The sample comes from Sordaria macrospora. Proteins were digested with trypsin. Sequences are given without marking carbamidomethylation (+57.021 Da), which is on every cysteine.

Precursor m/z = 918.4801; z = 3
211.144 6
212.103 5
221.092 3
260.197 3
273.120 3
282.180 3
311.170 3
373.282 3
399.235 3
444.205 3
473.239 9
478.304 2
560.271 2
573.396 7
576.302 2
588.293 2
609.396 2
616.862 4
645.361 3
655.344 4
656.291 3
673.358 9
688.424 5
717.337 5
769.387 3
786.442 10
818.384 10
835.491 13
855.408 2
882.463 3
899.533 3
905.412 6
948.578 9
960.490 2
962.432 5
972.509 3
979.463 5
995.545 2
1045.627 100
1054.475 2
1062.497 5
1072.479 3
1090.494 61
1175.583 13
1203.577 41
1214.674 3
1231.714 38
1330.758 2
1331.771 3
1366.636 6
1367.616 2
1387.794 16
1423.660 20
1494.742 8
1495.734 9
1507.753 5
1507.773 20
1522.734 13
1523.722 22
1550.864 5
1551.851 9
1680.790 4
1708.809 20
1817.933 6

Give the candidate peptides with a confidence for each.
RLEGCTTSGQIYGVWPLFDSLILK, 0.99

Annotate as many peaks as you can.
{"260.197": "y2", "373.282": "y3", "573.396": "y5", "688.424": "y6", "835.491": "y7", "948.578": "y8", "1045.627": "y9", "1231.714": "y10", "1387.794": "y12", "1550.864": "y13", "399.235": "b3", "717.337": "b6", "818.384": "b7", "905.412": "b8", "962.432": "b9", "1090.494": "b10", "1203.577": "b11", "1366.636": "b12", "1423.660": "b13", "1522.734": "b14", "1708.809": "b15", "1214.674": "y10-NH3", "444.205": "b8-H2O++", "1072.479": "b10-H2O", "1062.497": "a10", "1175.583": "a11", "1494.742": "a14", "211.144": "PL internal", "221.092": "YG internal", "273.120": "SGQ internal", "473.239": "PLFD internal", "560.271": "PLFDS internal", "673.358": "PLFDSL internal", "1495.734": "a14 iso1"}
Likely interfering peptide: LLPLATILTPNVPEANTLLLEAGHDK (3+, m/z 918.52): b6 609.396, y7 769.387, y8 882.463, y9 995.545, y14 1507.773, y17 1817.933